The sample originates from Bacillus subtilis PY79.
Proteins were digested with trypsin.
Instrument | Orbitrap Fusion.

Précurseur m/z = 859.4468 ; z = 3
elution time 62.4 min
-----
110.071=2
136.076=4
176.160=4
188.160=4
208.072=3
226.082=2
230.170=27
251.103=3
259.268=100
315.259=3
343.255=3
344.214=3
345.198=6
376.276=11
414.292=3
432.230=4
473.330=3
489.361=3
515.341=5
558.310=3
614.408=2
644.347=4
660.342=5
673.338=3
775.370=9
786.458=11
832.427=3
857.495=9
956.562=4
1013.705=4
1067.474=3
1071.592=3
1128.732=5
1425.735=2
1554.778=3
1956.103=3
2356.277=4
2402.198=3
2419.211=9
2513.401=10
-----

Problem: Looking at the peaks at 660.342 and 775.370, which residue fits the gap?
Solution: The two peaks differ by 115.028; this matches aspartate (D), residue mass 115.027.

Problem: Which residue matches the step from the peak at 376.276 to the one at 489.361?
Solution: The step is 113.085; leucine or isoleucine (L/I) has residue mass 113.084 and matches it.

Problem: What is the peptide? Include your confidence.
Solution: [TMT6plex]-DSIDDYEK[TMT6plex]EYENQLK[TMT6plex] (0.99)

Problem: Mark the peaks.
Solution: y1 +K[TMT6plex] (376.28) | y2 +L (489.36) | b1 +[TMT6plex]-D (345.20) | b2 +S (432.23) | b4 +ID (660.34) | b5 +D (775.37) | b7 +YE (1067.47) | imm Y (136.08) | cleaved tag (230.17)